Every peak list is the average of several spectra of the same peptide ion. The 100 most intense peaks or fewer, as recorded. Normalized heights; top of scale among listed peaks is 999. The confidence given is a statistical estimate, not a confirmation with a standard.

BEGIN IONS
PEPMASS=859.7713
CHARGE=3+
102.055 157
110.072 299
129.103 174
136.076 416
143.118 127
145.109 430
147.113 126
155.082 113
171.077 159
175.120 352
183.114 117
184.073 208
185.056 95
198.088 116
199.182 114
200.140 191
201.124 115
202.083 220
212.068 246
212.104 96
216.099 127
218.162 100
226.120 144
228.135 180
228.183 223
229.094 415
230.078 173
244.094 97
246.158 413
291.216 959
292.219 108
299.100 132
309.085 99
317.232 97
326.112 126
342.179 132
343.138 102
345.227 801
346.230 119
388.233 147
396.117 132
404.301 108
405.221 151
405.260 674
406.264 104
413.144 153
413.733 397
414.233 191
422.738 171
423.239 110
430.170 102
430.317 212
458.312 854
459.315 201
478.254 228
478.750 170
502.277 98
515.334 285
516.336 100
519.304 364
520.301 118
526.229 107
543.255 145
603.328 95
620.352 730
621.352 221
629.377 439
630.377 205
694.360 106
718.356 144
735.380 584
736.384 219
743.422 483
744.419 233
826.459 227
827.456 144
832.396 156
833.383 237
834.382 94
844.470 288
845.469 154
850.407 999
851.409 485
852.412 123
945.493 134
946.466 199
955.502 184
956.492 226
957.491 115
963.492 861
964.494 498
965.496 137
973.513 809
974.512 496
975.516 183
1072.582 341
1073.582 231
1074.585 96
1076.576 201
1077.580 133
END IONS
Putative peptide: [+144.1021]-TVIGNNTEVSNNNLLDDTNNK[+144.1021] (prob. 99%)
Molecular formula: C100[13C]6H177N31[15N]2O41
Calculated mass: 2576.2922 Da
Share of listed intensity explained: 77%
Peak annotations: 102.055 [Imm-E] | 145.109 [whole tag] | 184.073 [internal SN-H2O] | 198.088 [internal NT-H2O] | 200.140 [internal NL-CO] | 202.083 [internal SN] | 216.099 [internal NT] | 218.162 [a1] | 228.135 [internal NL] | 229.094 [internal NN] | 246.158 [b1] | 291.216 [y1] | 292.219 [y1 isotope] | 317.232 [a2] | 342.179 [internal NNL] | 343.138 [internal NNN] | 345.227 [b2] | 346.230 [b2 isotope] | 388.233 [y2-NH3] | 405.260 [y2] | 406.264 [y2 isotope] | 430.170 [internal SNNN] | 430.317 [a3] | 458.312 [b3] | 459.315 [b3 isotope] | 502.277 [y3-NH3] | 515.334 [b4] | 516.336 [b4 isotope] | 519.304 [y3] | 520.301 [y3 isotope] | 603.328 [y4-NH3] | 620.352 [y4] | 621.352 [y4 isotope] | 629.377 [b5] | 630.377 [b5 isotope] | 718.356 [y5-NH3] | 735.380 [y5] | 736.384 [y5 isotope] | 743.422 [b6] | 744.419 [b6 isotope] | 826.459 [b7-H2O] | 827.456 [b7-H2O isotope] | 832.396 [y6-H2O] | 833.383 [y6-NH3] | 834.382 [y6-NH3 isotope] | 844.470 [b7] | 845.469 [b7 isotope] | 850.407 [y6] | 851.409 [y6 isotope] | 852.412 [y6 2nd isotope] | 946.466 [y7-NH3] | 955.502 [b8-H2O] | 956.492 [b8-NH3] | 957.491 [b8-NH3 isotope] | 963.492 [y7] | 964.494 [y7 isotope] | 965.496 [y7 2nd isotope] | 973.513 [b8] | 974.512 [b8 isotope] | 975.516 [b8 2nd isotope] | 1072.582 [b9] | 1073.582 [b9 isotope] | 1074.585 [b9 2nd isotope] | 1076.576 [y8] | 1077.580 [y8 isotope]

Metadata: Source organism: Plasmodium falciparum. The experiment used HCD for fragmentation.